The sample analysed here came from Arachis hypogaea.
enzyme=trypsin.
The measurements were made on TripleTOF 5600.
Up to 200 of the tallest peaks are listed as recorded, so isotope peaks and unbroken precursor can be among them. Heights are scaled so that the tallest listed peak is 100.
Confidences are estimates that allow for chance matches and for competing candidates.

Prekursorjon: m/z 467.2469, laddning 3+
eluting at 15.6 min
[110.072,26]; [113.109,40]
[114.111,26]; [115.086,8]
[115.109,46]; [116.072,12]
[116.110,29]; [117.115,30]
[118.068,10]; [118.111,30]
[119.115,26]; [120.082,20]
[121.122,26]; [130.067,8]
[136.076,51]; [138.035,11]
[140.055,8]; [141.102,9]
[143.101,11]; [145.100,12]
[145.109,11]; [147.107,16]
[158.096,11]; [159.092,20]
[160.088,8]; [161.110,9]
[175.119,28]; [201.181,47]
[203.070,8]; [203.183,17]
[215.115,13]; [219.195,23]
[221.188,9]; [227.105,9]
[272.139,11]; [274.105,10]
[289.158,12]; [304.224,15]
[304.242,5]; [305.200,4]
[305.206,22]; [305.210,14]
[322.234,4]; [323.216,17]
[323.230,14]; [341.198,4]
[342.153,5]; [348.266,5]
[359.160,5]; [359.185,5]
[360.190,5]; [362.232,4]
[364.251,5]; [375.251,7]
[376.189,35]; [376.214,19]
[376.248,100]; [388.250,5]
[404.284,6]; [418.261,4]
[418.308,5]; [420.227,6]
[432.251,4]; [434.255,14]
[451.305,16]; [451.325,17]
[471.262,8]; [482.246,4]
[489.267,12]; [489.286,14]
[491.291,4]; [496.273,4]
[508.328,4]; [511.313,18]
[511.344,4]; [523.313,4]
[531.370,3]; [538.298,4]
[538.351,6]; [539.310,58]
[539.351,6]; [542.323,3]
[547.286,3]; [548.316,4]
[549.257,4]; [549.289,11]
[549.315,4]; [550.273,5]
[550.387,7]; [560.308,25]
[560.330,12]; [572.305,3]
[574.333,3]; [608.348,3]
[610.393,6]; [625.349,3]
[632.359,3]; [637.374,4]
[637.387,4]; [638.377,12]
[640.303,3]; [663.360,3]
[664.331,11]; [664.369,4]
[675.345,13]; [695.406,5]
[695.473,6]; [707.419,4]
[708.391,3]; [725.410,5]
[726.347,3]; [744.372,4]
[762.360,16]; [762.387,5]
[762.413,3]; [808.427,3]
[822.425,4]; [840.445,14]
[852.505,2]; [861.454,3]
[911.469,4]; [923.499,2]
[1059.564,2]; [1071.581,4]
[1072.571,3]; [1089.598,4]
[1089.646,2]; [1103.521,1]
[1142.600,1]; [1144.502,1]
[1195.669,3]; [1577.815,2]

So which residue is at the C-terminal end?
Arginine (R).

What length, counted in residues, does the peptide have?
Its length is 11 residues.

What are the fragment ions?
mz,ion
175.12,y1+
289.16,y3+
376.19,y4+
489.29,y5+
560.31,y6+
675.35,y7+
762.39,y8+
861.45,y9+
376.25,b1+
539.31,b2+
638.38,b3+
725.41,b4+
840.45,b5+
911.47,b6+
215.12,y2-NH3+
272.14,y3-NH3+
359.16,y4-NH3+
471.26,y5-H2O+
744.37,y8-H2O+
822.43,b5-H2O+
511.31,a2+
610.39,a3+
136.08,imm(Y)
305.21,intact tag
113.11,tag reporter
114.11,tag reporter
115.11,tag reporter
116.11,tag reporter
117.12,tag reporter
118.11,tag reporter
119.12,tag reporter
121.12,tag reporter

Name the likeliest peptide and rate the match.
(itraq8)-AYVSDALSGGR, very high, 99%

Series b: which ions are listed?
b1, b2, b3, b4, b5 and b6.